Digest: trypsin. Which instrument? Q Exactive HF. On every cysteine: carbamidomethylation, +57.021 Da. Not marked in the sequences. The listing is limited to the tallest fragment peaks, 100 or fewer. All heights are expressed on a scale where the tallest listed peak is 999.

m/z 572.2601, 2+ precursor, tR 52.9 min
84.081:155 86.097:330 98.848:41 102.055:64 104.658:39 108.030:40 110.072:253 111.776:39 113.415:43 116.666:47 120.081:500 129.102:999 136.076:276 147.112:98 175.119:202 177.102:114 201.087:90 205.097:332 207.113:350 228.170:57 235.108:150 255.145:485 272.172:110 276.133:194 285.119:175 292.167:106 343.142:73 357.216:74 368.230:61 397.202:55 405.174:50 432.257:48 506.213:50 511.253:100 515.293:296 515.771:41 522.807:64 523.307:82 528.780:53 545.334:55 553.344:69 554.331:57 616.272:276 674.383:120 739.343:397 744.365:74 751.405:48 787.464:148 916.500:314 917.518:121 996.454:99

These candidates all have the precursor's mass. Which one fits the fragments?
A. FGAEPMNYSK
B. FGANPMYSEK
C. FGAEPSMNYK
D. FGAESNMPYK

A; FGAEPMNYSK. Totals of matched b and y ions: 8 for A, 4 for B, 6 for C and 6 for D.

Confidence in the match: firm
Peak annotations:
| m/z | ion |
|---|---|
| 84.081 | imm(K-17) |
| 102.055 | imm(E) |
| 120.081 | imm(F) |
| 129.102 | y1-18 |
| 136.076 | imm(Y) |
| 147.112 | y1 |
| 177.102 | a2 |
| 205.097 | b2 |
| 276.133 | b3 |
| 343.142 | PMN internal |
| 397.202 | y3 |
| 405.174 | b4 |
| 511.253 | y4 |
| 739.343 | y6 |
| 996.454 | y9 |